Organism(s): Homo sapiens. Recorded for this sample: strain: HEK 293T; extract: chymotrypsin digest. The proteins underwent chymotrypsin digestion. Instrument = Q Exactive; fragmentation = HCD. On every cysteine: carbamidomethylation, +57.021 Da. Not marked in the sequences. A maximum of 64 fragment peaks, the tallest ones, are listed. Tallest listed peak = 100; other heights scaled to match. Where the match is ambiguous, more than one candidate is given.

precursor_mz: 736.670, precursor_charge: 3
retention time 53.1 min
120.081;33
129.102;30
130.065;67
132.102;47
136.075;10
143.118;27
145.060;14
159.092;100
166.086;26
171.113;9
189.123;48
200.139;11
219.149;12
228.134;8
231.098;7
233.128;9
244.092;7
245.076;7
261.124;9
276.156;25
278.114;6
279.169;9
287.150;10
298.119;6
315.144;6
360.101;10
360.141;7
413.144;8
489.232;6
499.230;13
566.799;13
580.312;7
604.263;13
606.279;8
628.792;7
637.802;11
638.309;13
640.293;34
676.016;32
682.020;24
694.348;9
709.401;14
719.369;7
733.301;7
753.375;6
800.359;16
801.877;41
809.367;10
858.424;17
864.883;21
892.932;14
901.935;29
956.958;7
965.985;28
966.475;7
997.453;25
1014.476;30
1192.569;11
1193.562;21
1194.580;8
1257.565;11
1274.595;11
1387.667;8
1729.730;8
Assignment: QWDVSRNQPYIDDEWSGL, probable
Chemical formula: C98H138N26O33
Monoisotopic mass: 2206.9920 Da
Share of listed intensity explained: 45%
Backbone bonds with an ion: 8 of 17
Source protein: Protein LYRIC (MTDH, Q86UE4)
Species: Homo sapiens
Neutral mass: 2206.988 Da
Peak labels: y1+ at 132.102, y2+ at 189.123, y3+ at 276.156, b2+ at 315.144, b8+ at 1014.476, b10+ at 1274.595, b10++ at 637.802, b11+ at 1387.667, b11++ at 694.348, b13++ at 809.367, y2-H2O+ at 171.113, b2-NH3+ at 298.119, b3-NH3+ at 413.144, b8-NH3+ at 997.453, b8-NH3++ at 499.230, b10-NH3+ at 1257.565, b10-H2O++ at 628.792, b13-H2O++ at 800.359, b14-NH3+ at 1729.730, b14-H2O++ at 864.883, a2+ at 287.150, int(DDE) at 360.101, int(PYID) at 489.232, int(PYIDD) at 604.263, int(PYIDDE) at 733.301, immonium Y at 136.075, immonium W at 159.092, b10++ 13C at 638.309